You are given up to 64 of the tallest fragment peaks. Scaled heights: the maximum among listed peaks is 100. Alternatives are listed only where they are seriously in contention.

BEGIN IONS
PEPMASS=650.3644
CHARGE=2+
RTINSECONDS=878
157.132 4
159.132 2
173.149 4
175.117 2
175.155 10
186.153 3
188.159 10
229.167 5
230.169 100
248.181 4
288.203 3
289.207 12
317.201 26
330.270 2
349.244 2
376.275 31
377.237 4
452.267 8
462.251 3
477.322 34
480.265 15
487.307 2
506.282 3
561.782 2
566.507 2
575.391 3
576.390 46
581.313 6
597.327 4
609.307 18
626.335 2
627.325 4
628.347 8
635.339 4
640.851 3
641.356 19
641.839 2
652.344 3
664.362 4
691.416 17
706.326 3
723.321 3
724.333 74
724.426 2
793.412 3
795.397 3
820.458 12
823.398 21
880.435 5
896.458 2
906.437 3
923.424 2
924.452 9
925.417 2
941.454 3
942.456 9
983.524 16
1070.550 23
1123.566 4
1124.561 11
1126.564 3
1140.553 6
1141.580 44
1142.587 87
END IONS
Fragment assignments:
376.275: y1
477.322: y2
576.390: y3
691.416: y4
820.458: y5
983.524: y6
317.201: b1
480.265: b2
609.307: b3
724.333: b4
823.398: b5
924.452: b6
462.251: b2-H2O
706.326: b4-H2O
906.437: b6-H2O
289.207: a1
452.267: a2
581.313: a3
896.458: a6
641.356: precursor-H2O^2+
230.169: whole tag
Best hit: (tmt)-SYEDVTK(tmt)
P(correct): 0.99
Alternative assignments: none close
Mods: a TMT 6/10/11-plex tag on the N-terminus and a TMT 6/10/11-plex tag on K7; Molecular formula: C52[13C]8H96N10[15N]2O19; Calculated monoisotopic mass: 1298.7124 Da; Error: +1.4 ppm; Intensity explained: 61%; Bonds covered: 6 of 6; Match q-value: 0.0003; Protein match: Replication protein A 70 kDa DNA-binding subunit (RPA1, Q5ZJJ2); Neutral mass: 1298.714 Da

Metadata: Species sampled: Gallus gallus. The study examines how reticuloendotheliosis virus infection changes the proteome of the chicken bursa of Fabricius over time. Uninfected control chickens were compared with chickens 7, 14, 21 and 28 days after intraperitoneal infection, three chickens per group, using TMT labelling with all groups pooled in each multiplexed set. Experimental condition: strain: specific-pathogen-free chicken; material: bursa of Fabricius; fraction: 5. Protease: trypsin. Acquisition: HCD on Q Exactive Plus.